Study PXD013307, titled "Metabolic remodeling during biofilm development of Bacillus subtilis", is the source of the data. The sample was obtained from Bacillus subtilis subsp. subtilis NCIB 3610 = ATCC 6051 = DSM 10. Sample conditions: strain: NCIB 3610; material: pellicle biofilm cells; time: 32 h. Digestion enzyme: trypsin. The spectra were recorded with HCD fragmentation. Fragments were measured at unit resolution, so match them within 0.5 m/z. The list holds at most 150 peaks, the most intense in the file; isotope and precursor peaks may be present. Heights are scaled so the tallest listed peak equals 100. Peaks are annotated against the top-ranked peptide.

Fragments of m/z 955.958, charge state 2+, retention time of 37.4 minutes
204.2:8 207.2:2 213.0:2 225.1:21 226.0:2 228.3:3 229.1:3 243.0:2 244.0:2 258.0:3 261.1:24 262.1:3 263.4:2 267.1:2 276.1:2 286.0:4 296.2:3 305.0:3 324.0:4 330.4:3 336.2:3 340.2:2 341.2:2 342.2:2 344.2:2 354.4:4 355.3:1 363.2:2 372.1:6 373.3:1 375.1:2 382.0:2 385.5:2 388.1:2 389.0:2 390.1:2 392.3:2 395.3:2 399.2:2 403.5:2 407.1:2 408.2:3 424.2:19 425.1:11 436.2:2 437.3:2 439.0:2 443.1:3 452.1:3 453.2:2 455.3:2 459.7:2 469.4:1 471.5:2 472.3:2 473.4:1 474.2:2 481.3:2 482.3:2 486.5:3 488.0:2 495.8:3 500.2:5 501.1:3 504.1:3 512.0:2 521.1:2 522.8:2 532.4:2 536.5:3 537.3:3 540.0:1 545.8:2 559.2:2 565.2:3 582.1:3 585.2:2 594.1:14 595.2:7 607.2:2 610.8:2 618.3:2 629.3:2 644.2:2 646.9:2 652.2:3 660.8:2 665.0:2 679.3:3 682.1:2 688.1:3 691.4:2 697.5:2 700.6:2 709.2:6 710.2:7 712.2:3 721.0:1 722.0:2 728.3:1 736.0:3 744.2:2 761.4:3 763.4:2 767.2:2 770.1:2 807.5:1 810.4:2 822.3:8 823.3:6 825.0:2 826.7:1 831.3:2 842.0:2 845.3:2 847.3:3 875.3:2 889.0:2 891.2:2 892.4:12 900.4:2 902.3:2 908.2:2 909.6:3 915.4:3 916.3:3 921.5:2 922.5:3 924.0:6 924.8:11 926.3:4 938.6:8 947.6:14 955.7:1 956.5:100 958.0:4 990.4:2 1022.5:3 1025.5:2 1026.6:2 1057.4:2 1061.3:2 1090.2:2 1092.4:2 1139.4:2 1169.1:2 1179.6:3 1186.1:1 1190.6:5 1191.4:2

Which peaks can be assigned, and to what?
y3 = 261.1, b2 = 225.1, y4 = 424.2, y6 = 594.1, y8 = 822.3, y2 = 204.2, y6 13C = 595.2, y7 = 709.2, b3 = 372.1, b4 = 500.2, y10 = 1022.5, b2-H2O = 207.2, y9 = 921.5, b8 = 990.4, a3 = 344.2, y7-H2O = 691.4, y3-NH3 = 244.0, b5-H2O = 629.3, y3-H2O = 243.0, y4-NH3 = 407.1, b6-NH3 = 744.2, b3 13C = 373.3

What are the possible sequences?
HSFQM(ox)NQTVLDGLYGGK
Probability: 99%

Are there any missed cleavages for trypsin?
Zero.

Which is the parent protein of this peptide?
3-methyl-2-oxobutanoate hydroxymethyltransferase (panB, P52996), residues 261 to 277.